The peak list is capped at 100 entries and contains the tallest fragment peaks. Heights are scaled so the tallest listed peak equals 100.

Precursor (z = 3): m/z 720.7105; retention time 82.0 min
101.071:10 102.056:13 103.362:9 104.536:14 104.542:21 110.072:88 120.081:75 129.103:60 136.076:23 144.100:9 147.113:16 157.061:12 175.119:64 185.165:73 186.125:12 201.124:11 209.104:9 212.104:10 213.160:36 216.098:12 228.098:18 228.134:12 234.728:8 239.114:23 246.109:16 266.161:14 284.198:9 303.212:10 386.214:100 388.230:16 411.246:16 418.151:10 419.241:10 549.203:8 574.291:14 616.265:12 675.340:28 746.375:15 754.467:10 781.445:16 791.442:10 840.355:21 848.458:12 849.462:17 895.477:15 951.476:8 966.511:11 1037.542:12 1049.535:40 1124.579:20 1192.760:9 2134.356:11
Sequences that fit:
- VILYHKPAGEIVSHDDPGGR, probability 90%
PTMs: none
Elemental formula: C96H150N28O29
Calculated monoisotopic mass: 2159.1124 Da
Precursor error: -1.2 ppm
Intensity explained: 40%
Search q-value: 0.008
Source protein: Pseudouridine synthase (L490_3082, A0ABR4R904)
Observed mass: 2159.110 Da
Order not shown by the fragments: V1-I2, L3-K6, P7-V12, S13-H14, P17-G19
Annotated peaks: 102.06 is immonium E; 110.07 is immonium H; 136.08 is immonium Y; 175.12 is y1; 185.17 is a2; 212.10 is internal-PGG; 213.16 is b2; 386.21 is y4; 616.27 is y6; 754.47 is b6; 840.36 is y8

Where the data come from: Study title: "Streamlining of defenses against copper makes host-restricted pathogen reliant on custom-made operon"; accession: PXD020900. Sample organism: Bordetella bronchiseptica. The study examines how Bordetella species cope with copper excess. Bacteria grown in Stainer-Scholte medium with or without 2 mM CuSO4 were analysed by shotgun proteomics of soluble and insoluble fractions to find copper-induced proteins. Recorded for this sample: material: cells; medium: Stainer-Scholte medium. Protein cleavage by trypsin. The instrument used was Q Exactive.